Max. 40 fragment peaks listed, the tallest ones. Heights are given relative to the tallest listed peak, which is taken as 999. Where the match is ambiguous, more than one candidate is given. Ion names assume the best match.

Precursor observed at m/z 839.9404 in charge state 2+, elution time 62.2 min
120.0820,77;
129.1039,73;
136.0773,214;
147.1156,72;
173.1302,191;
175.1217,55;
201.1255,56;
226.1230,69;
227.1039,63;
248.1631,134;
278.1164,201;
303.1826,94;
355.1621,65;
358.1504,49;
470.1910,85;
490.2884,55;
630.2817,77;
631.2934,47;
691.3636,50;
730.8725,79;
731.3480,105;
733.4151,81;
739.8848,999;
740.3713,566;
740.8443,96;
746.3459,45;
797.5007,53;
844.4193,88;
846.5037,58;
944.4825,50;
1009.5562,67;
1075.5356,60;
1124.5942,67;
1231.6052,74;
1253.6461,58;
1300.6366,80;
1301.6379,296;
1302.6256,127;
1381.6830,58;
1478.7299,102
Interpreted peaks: 147.1156 -> y1 | 248.1631 -> y2 | 490.2884 -> y4 | 733.4151 -> y6 | 846.5037 -> y7 | 1009.5562 -> y8 | 1124.5942 -> y9 | 1253.6461 -> y10 | 1381.6830 -> y12 | 691.3636 -> y12++ | 1478.7299 -> y13 | 739.8848 -> y13++ | 201.1255 -> b2 | 129.1039 -> y1-H2O | 730.8725 -> y13-H2O++ | 731.3480 -> y13-NH3++ | 173.1302 -> a2 | 226.1230 -> internal PGA | 355.1621 -> internal PGAE | 470.1910 -> internal PGAED | 136.0773 -> immonium Y
Top candidate: SLPGAEDYIKDLETK
Confidence in the match: 0.99
Also possible: none in contention
Formula: C74H119N17O27; Precursor mass error: +12.0 ppm; Matched intensity: 55%; Species: Homo sapiens; Neutral mass: 1677.866 Da; Stretches of unproven order: S1-L2, G4-A5, K10-D11, L12-E13

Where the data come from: The sample was obtained from Homo sapiens. Recorded for this sample: strain: HK-2; material: cells; treatment: sodium oxalate. For digestion, trypsin was used. Instrument used: Q Exactive. Fragmentation used: HCD.